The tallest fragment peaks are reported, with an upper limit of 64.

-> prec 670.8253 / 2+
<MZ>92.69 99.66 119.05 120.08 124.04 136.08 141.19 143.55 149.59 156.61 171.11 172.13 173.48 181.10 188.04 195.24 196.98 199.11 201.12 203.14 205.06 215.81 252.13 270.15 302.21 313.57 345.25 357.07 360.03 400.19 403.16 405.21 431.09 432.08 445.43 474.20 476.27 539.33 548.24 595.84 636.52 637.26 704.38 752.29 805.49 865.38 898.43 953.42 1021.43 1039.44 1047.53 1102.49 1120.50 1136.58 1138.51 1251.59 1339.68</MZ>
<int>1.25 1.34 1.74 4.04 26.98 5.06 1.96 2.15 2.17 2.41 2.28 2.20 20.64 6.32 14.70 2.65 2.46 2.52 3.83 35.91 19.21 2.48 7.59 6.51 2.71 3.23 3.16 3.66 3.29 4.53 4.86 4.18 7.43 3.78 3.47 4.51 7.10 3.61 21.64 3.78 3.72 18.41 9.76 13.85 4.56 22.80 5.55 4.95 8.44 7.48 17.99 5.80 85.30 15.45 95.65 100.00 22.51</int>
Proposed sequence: GM[Oxidation]PTAYDLSSVIA
Reliability: 0.99
Mods: oxidation on M2; Chemical formula: C58H93N13O21S; Intensity explained: 72%; Bonds covered: 9 of 12; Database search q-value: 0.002; Protein's organism: Homo sapiens; Neutral mass: 1339.636 Da; Residues the ladder does not order: G1-M2, P3-T4
Peak identities: 1251.59 b12, 1138.51 b11, 1120.50 b11-H2O, 203.14 y2, 865.38 b8, 548.24 internal-PTAYD, 205.06 b2, 637.26 b6, 1136.58 y11, 752.29 b7, 704.38 y7, 1021.43 b10-H2O, 252.13 internal-PTA-H2O, 1039.44 b10, 476.27 y5, 270.15 internal-PTA, 181.10 internal-PT-H2O, 136.08 Imm-Y, 403.16 b4, 474.20 b5, 201.12 internal-LS, 302.21 y3, 199.11 internal-PT, 171.11 internal-PT-CO

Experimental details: The sample analysed here came from Homo sapiens. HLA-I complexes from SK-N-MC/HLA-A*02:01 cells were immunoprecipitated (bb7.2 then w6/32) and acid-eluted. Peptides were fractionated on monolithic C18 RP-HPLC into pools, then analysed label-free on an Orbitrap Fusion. Sample details: run type: fraction series; strain: SK-N-MC expressing HLA-A*02:01; material: cells; health: Ewing sarcoma; treatment: untreated; extract: HLA class I peptides (bb7.2 immunoprecipitation); fraction: 8. The peptides went into the measurement without being digested by a protease. MS instrument: Orbitrap Fusion.